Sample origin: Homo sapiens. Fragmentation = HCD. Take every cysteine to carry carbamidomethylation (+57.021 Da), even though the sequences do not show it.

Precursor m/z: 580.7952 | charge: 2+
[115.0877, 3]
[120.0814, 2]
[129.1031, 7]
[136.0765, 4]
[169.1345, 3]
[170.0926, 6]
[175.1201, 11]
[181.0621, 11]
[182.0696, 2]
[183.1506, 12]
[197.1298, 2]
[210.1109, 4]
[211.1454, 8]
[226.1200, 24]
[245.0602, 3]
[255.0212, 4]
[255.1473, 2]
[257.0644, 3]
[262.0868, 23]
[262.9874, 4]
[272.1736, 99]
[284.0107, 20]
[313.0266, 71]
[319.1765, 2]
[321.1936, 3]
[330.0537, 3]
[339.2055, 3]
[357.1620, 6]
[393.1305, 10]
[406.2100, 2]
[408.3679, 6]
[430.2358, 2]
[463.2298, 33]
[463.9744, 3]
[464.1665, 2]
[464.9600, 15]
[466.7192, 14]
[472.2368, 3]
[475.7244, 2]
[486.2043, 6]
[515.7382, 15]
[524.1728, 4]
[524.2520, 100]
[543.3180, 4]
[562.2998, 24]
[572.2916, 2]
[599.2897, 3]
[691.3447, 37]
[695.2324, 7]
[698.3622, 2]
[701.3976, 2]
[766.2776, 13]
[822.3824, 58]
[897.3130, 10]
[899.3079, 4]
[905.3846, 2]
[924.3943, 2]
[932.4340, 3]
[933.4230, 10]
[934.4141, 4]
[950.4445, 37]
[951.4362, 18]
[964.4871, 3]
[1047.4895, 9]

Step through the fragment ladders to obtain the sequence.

Given a precursor m/z of 580.7952 and a charge of 2+, the neutral mass equals 1159.576 Da.

Series: y; read from: C-terminus; start: water plus a proton (19.018):
y1 175.1201: +156.1023 = R
y3 319.1765: +144.0564 = a gap, perhaps G + S
y4 406.2100: +87.0335 = S
y5 463.2298: +57.0198 = G
y6 562.2998: +99.0700 = V
y7 691.3447: +129.0449 = E
y8 822.3824: +131.0377 = M
y9 950.4445: +128.0621 = Q
y10 1047.4895: +97.0450 = P
Subtracting the last y ion from MH+: 113.09 = L/I

The b ladder begins at 1.007 (a proton) and is read from the N-terminus:
b2 211.1454: +210.1381 = a gap, perhaps L/I + P
b3 339.2055: +128.0601 = Q
b5 599.2897: +260.0842 = a gap, perhaps E + M
b6 698.3622: +99.0725 = V

Reading, N- to C-terminus: LPQMEVGS[144.0564]R (unresolved stretches are given as masses). L = Leu or Ile.

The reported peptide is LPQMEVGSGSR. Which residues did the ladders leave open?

Gap 144.0564 -> GS (144.053)
Calculated mass 1159.566 Da; observed 1159.576 Da.

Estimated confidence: 99%
Fragment assignments: [(175.12, "y1 +R"), (319.18, "y3 +GS"), (406.21, "y4 +S"), (463.23, "y5 +G"), (562.30, "y6 +V"), (691.34, "y7 +E"), (822.38, "y8 +M"), (950.44, "y9 +Q"), (475.72, "y9 2+"), (1047.49, "y10 +P"), (524.25, "y10 2+"), (211.15, "b2 +LP"), (339.21, "b3 +Q"), (599.29, "b5 +ME"), (698.36, "b6 +V"), (932.43, "y9-H2O"), (933.42, "y9-NH3"), (466.72, "y9-H2O 2+"), (515.74, "y10-NH3 2+"), (321.19, "b3-H2O"), (183.15, "a2"), (226.12, "PQ internal"), (357.16, "PQM internal"), (486.20, "PQME internal")]